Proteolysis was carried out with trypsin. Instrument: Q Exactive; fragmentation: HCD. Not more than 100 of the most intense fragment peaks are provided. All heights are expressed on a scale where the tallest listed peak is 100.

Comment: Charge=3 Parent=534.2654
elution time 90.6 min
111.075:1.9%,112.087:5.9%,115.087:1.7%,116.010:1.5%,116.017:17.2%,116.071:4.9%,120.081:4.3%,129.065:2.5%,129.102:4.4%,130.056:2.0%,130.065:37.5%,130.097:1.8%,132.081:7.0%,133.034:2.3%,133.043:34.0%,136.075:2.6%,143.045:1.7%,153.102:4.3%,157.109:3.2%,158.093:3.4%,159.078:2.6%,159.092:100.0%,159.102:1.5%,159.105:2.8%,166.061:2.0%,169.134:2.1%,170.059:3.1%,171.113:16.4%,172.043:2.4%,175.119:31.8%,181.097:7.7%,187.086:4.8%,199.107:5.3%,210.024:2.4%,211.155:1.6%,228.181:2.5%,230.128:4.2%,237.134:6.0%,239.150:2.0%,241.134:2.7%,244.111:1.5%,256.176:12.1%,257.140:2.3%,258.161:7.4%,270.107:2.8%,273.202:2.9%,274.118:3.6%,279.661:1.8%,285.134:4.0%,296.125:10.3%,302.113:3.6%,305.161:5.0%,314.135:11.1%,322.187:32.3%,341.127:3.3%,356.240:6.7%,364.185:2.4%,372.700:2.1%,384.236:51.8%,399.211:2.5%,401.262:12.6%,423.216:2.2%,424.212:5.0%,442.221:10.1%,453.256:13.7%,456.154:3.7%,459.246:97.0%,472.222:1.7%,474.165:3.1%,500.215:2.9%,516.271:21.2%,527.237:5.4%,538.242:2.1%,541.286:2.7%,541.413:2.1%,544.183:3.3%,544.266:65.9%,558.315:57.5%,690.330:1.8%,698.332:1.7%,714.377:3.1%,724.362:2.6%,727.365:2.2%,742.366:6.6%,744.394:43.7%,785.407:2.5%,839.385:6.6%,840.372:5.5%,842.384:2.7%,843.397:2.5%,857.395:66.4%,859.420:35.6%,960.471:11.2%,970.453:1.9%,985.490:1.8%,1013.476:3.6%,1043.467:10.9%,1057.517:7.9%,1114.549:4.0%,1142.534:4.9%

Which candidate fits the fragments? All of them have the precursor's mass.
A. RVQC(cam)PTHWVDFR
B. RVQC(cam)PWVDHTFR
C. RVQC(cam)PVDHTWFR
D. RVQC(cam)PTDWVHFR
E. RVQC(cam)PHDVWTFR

The peptide is RVQC(cam)PTDWVHFR (D). How many b and y ions match? 9 for A, 7 for B, 8 for C, 18 for D and 8 for E.

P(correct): 99%
Fragment ions: y1+ 175.12; y2+ 322.19; y3+ 459.25; y3++ 230.13; y4+ 558.32; y4++ 279.66; y5+ 744.39; y5++ 372.70; y6+ 859.42; y7+ 960.47; y8+ 1057.52; b2+ 256.18; b3+ 384.24; b4+ 544.27; b6+ 742.37; b7+ 857.40; b8+ 1043.47; b9+ 1142.53; y1-H2O+ 157.11; y1-NH3+ 158.09; y2-NH3+ 305.16; y3-NH3+ 442.22; y4-NH3+ 541.29; y5-NH3+ 727.37; y5-NH3++ 364.19; y7-NH3++ 472.22; b2-NH3+ 239.15; b2-NH3++ 120.08; b4-NH3+ 527.24; b6-H2O+ 724.36; b7-H2O+ 839.39; b7-NH3+ 840.37; a2+ 228.18; a3+ 356.24; a4+ 516.27; a9+ 1114.55; int(PT-CO) 171.11; int(PT-H2O) 181.10; int(PT) 199.11; int(VH) 237.13; int(HF-CO) 257.14; int(DW-CO) 274.12; int(HF) 285.13; int(PTD-H2O) 296.13; int(DW) 302.11; int(PTD) 314.14; int(WVH) 423.22; int(C(cam)PTD) 474.17; int(PTDW) 500.22; int(DWVH) 538.24; imm R-NH3 112.09; imm C(cam) 133.04; imm W 159.09